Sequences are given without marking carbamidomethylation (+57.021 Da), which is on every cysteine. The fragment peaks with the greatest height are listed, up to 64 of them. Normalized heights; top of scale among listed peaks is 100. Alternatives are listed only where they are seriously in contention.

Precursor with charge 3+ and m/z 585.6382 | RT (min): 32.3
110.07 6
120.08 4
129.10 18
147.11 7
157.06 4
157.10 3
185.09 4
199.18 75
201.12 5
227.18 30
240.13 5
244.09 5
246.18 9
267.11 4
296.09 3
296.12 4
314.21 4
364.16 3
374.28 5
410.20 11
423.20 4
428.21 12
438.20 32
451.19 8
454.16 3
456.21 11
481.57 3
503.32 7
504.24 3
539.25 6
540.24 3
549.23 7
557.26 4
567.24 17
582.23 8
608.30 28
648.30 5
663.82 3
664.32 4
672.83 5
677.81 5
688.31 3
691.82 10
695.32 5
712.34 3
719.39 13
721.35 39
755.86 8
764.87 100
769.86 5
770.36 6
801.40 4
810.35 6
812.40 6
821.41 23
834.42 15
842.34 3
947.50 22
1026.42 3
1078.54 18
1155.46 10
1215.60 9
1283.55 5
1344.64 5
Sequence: ILSPEHMLDSEEKVK
Reliability: near certain
Modifications: none | Elemental formula: C76H127N19O26S | Explained intensity: 69% | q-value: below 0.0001
Annotated peaks:
y1: 147.11
y2: 246.18
y3: 374.28
y4: 503.32
y6: 719.39
y7: 834.42
y8: 947.50
y9: 1078.54
y10: 1215.60
y10²⁺: 608.30
y11: 1344.64
y11²⁺: 672.83
y12²⁺: 721.35
y13²⁺: 764.87
y14²⁺: 821.41
b2: 227.18
b3: 314.21
y1-H2O: 129.10
y11-H2O²⁺: 663.82
y12-H2O²⁺: 712.34
y13-H2O²⁺: 755.86
y14-H2O²⁺: 812.40
a2: 199.18
int(SP-CO): 157.10
int(SP): 185.09
int(LS): 201.12
int(EH): 267.11
int(PEH): 364.16
int(SPEH): 451.19
immonium H: 110.07
y11-H2O²⁺ iso1: 664.32

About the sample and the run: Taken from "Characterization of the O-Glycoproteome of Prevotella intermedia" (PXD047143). The sample was prepared from Prevotella intermedia ATCC 25611 = DSM 20706. Protease for the digest: trypsin. The instrument in this experiment was Orbitrap Fusion Lumos.